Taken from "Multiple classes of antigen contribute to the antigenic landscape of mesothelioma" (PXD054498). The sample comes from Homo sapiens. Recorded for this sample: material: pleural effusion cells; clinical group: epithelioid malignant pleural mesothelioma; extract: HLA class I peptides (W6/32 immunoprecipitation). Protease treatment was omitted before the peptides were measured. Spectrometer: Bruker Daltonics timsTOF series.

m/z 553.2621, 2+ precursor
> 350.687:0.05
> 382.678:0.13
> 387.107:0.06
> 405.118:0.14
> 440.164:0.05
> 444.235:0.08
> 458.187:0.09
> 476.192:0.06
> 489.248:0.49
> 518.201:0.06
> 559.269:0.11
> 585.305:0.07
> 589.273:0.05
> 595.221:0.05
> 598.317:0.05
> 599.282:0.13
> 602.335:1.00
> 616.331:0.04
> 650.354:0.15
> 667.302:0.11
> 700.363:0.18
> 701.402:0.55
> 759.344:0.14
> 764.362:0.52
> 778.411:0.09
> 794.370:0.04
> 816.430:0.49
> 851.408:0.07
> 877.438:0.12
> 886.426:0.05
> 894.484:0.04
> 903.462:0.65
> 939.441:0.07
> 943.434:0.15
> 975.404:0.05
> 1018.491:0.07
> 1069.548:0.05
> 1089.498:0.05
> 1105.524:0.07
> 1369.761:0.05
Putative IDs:
#1 SDSDVLWQR - firm, 99%
PTMs: none
Chemical formula: C47H72N14O17
Monoisotopic mass: 1104.5200 Da
Bond coverage: 6 of 8
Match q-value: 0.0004
Source protein: Myelin regulatory factor (MYRF, Q9Y2G1)
Organism: Homo sapiens
Neutral mass: 1104.510 Da
Order taken from the database: W7-R9
Fragment annotation:
> 350.687:0.05 [unassigned]
> 382.678:0.13 [unassigned]
> 387.107:0.06 [b4-H2O]
> 405.118:0.14 [b4]
> 440.164:0.05 [unassigned]
> 444.235:0.08 [unassigned]
> 458.187:0.09 [unassigned]
> 476.192:0.06 [unassigned]
> 489.248:0.49 [y3]
> 518.201:0.06 [unassigned]
> 559.269:0.11 [unassigned]
> 585.305:0.07 [y4-NH3]
> 589.273:0.05 [unassigned]
> 595.221:0.05 [unassigned]
> 598.317:0.05 [unassigned]
> 599.282:0.13 [unassigned]
> 602.335:1.00 [y4]
> 616.331:0.04 [unassigned]
> 650.354:0.15 [unassigned]
> 667.302:0.11 [unassigned]
> 700.363:0.18 [unassigned]
> 701.402:0.55 [y5]
> 759.344:0.14 [unassigned]
> 764.362:0.52 [unassigned]
> 778.411:0.09 [unassigned]
> 794.370:0.04 [unassigned]
> 816.430:0.49 [y6]
> 851.408:0.07 [unassigned]
> 877.438:0.12 [unassigned]
> 886.426:0.05 [y7-NH3]
> 894.484:0.04 [unassigned]
> 903.462:0.65 [y7]
> 939.441:0.07 [unassigned]
> 943.434:0.15 [unassigned]
> 975.404:0.05 [unassigned]
> 1018.491:0.07 [y8]
> 1069.548:0.05 [unassigned]
> 1089.498:0.05 [unassigned]
> 1105.524:0.07 [precursor]
> 1369.761:0.05 [unassigned]